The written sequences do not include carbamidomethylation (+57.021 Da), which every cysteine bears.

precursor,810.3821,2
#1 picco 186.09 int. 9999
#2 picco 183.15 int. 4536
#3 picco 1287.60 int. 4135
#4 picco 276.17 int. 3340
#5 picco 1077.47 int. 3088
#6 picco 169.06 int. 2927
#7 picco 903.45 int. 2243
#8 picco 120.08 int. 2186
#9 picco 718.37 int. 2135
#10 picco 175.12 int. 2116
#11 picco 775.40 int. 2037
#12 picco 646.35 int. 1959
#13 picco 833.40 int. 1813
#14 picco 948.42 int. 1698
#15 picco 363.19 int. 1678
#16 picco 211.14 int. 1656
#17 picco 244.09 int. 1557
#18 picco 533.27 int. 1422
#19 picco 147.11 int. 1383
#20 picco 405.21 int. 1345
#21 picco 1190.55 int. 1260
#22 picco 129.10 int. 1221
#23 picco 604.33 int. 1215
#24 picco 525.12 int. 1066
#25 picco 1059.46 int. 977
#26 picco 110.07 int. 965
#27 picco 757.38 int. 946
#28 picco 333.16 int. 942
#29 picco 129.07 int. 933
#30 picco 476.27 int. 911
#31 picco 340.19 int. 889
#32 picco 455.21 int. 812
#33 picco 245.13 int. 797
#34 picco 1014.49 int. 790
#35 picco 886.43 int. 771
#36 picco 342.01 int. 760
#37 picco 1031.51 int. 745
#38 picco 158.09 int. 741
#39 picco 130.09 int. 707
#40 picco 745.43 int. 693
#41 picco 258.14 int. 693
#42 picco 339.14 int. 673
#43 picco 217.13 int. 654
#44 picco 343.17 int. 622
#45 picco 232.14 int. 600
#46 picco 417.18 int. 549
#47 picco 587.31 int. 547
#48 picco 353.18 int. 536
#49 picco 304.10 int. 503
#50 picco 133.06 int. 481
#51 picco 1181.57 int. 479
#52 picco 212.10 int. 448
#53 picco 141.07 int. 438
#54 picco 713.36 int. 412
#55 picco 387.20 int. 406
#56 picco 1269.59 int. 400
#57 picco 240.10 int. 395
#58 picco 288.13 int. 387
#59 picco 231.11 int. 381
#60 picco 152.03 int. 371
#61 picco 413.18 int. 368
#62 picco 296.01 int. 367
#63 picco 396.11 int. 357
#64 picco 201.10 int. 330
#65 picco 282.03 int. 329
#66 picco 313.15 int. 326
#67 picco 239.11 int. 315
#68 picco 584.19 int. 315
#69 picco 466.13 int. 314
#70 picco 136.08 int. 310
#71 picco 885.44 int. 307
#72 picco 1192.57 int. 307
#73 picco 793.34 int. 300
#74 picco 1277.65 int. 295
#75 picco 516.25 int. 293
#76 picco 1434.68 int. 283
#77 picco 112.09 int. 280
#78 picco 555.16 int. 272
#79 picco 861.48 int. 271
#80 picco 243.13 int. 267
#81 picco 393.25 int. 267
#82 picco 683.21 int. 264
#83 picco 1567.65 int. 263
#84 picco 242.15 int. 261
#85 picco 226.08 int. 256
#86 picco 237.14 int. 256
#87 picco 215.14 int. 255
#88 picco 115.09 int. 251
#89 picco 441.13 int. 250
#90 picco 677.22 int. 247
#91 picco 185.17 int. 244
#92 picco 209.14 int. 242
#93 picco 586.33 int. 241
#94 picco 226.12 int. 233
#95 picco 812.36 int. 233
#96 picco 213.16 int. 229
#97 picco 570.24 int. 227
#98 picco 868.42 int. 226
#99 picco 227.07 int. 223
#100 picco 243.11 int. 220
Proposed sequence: GQFPIEDN(+0.98)NQLSEK - 80%; or GQFPIEDNN(+0.98)QLSEK - 20%
Precursor neutral mass: 1618.750 Da
Annotation (first sequence):
mz,ion
120.08,Imm-F
129.10,y1-H2O
130.09,y1-NH3
147.11,y1
158.09,a2
169.06,b2-NH3
183.15,int PI-CO
186.09,b2
211.14,int PI
215.14,int IE-CO
217.13,int FP-CO
242.15,int QL
243.11,int NQ
243.13,int IE
245.13,int FP
258.14,y2-H2O
333.16,b3
340.19,int PIE
363.19,y3
413.18,b4-NH3
455.21,int PIED
476.27,y4
570.24,int PIEDN(+0.98)
586.33,y5-H2O
587.31,y5-NH3
604.33,y5
718.37,y6
833.40,y7
948.42,y8
1059.46,y9-H2O
1077.47,y9
1190.55,y10
1269.59,y11-H2O
1287.60,y11
1434.68,y12

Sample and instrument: The study covers Spodoptera frugiperda and Trichoplusia ni. Recorded for this sample: strain: Sf21; material: cells; extract: tryptic peptides, high pH reversed-phase prefractionated; method: MaxQuant Andromeda peak list, HCD FTMS. The digestion used trypsin. Fragment m/z values are singly charged equivalents where a charge could be assigned, and as recorded otherwise.